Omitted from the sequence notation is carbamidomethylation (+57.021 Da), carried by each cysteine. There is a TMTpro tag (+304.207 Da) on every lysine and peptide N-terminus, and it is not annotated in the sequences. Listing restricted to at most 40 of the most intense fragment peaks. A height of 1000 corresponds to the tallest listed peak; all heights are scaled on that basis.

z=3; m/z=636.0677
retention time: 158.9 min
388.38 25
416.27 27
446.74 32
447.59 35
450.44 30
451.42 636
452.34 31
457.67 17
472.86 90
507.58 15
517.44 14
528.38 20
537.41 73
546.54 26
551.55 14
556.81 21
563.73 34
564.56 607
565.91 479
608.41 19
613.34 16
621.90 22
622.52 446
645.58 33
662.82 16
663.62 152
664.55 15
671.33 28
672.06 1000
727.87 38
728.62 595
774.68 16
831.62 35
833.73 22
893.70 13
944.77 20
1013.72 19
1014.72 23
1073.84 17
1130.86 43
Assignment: VIQEGLEGLVLK, 99%
Elemental formula: C75[13C]14H154N16[15N]4O24 | Theoretical neutral mass: 1905.1796 Da | Cleavages seen: 6 of 11 | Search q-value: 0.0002 | Protein's organism: Homo sapiens
Fragment annotation:
| m/z | ion |
|---|---|
| 451.42 | y1 |
| 452.34 | y1 isotope |
| 472.86 | b6^2+ or y6-18^2+ |
| 537.41 | b7^2+ |
| 546.54 | y2-18 |
| 564.56 | y2 |
| 565.91 | b8^2+ |
| 622.52 | b9^2+ |
| 663.62 | y3 |
| 664.55 | y3 isotope |
| 672.06 | b10^2+ |
| 728.62 | b11^2+ |
| 831.62 | b5 |
| 833.73 | y5 |
| 1073.84 | b7 |
| 1130.86 | b8 |

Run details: Origin (species): Homo sapiens. Sample details: strain: HEK293T; material: cell lysate, soluble fraction after heating; treatment: thermal gradient 42-62 °C (PISA). The digest was prepared with trypsin. MS2 spectra: CID, acquired on Orbitrap Eclipse. Fragments were measured at unit resolution, so match them within 0.5 m/z.